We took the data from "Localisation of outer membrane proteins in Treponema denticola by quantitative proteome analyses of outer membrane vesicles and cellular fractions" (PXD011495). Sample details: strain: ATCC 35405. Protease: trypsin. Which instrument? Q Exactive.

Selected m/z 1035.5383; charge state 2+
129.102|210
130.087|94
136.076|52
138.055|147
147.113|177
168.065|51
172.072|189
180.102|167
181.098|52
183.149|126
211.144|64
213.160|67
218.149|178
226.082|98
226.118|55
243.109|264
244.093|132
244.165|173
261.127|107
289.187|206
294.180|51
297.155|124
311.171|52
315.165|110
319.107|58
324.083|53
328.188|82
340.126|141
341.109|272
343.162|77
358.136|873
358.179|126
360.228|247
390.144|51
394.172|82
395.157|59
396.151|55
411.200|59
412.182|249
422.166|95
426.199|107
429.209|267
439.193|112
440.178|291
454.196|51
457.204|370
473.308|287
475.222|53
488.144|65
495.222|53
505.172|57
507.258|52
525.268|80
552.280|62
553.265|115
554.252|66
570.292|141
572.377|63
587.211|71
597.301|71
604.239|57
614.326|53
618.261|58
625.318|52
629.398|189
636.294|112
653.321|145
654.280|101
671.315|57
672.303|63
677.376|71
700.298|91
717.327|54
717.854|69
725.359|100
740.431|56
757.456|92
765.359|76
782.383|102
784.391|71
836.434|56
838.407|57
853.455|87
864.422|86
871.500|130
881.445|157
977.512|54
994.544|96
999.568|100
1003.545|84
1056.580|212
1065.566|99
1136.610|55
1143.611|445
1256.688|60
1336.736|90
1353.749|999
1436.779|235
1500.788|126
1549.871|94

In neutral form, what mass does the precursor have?
M = (m/z − 1.00728) × 2 = 2069.062 Da.

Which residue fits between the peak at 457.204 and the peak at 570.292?
Taking the difference yields 113.088, in agreement with leucine or isoleucine (L/I), residue mass 113.084.

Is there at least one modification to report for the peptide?
Yes, it is modified: oxidation on M7.

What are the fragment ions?
129.102 y1-H2O; 130.087 y1-NH3; 147.113 y1; 172.072 b2; 183.149 internal-PI-CO; 211.144 internal-PI; 213.160 internal-VI; 218.149 y2; 226.082 b3-NH3; 243.109 b3; 244.093 internal-GAD; 261.127 internal-IM(+15.99); 289.187 y3; 315.165 internal-ISGG; 328.188 internal-DVI; 340.126 b4-H2O; 341.109 b4-NH3; 343.162 internal-GADV; 358.136 b4; 358.179 internal-IM(+15.99)P; 360.228 y4; 429.209 a5; 439.193 b5-H2O; 440.178 b5-NH3; 457.204 b5; 473.308 y5; 475.222 internal-DVIM(+15.99); 552.280 b6-H2O; 553.265 b6-NH3; 570.292 b6; 572.377 y6; 629.398 y7; 653.321 b7-CH4SO; 677.376 y15^2+; 700.298 b7-NH3; 717.327 b7; 740.431 y8-NH3; 757.456 y8; 871.500 y9; 1056.580 y12; 1143.611 y13; 1256.688 y14; 1353.749 y15; 1436.779 y16-CH4SO; 1500.788 y16; 1549.871 y17-CH4SO

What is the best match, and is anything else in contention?
- NGADVIM(+15.99)PISGGANQGVLAAAK [near certain, 99%]